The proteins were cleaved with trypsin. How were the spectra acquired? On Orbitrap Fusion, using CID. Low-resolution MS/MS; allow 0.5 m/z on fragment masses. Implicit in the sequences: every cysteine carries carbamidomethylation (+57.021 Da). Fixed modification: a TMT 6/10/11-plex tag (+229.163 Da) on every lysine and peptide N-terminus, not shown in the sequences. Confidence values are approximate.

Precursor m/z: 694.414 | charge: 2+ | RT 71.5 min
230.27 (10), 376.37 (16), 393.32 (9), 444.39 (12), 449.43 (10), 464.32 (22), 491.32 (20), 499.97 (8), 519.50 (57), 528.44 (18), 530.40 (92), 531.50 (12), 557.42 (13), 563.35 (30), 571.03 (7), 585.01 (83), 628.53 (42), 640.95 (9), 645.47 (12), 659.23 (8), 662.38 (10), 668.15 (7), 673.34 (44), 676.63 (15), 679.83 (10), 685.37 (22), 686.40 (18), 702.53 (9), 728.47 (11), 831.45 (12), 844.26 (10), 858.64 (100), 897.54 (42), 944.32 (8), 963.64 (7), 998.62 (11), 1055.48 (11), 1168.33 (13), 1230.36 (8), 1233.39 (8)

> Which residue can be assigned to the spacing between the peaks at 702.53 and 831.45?
The gap comes to 128.92. The residue that fits is glutamate (E), residue mass 129.04.

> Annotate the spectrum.
376.37 -> y1 +K | 530.40 -> y3 +GP | 645.47 -> y4 +D | 702.53 -> y5 +G | 831.45 -> y6 +E | 444.39 -> b2 +TL | 557.42 -> b3 +L | 858.64 -> b6 +EGD | 897.54 -> b7-H2O | 531.50 -> y3 isotope

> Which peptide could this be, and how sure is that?
1. TLLEGDGPK - 99%

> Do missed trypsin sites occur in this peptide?
Zero.

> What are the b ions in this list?
b2, b3 and b6.